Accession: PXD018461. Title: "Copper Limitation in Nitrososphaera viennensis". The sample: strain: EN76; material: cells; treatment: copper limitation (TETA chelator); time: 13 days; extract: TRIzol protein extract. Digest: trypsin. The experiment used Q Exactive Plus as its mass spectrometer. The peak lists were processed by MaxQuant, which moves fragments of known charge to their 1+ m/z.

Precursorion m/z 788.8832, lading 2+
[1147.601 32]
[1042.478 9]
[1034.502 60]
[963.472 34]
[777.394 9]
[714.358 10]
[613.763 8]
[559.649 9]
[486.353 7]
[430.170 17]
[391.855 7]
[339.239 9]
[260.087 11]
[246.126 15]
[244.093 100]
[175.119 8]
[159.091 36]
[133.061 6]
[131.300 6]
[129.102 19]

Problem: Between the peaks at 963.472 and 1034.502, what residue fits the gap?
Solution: The spacing of 71.030 matches alanine (A), whose residue mass is 71.037.

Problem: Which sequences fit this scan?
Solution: DQWIAWDVASVMR
Est. probability: 99%
Close rivals: none in contention

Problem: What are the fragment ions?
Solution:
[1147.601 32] y10
[1042.478 9] none
[1034.502 60] y9
[963.472 34] y8
[777.394 9] y7
[714.358 10] none
[613.763 8] none
[559.649 9] none
[486.353 7] none
[430.170 17] b3
[391.855 7] none
[339.239 9] none
[260.087 11] none
[246.126 15] none
[244.093 100] b2
[175.119 8] y1
[159.091 36] Imm-W
[133.061 6] none
[131.300 6] none
[129.102 19] none

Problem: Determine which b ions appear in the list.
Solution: b2 and b3.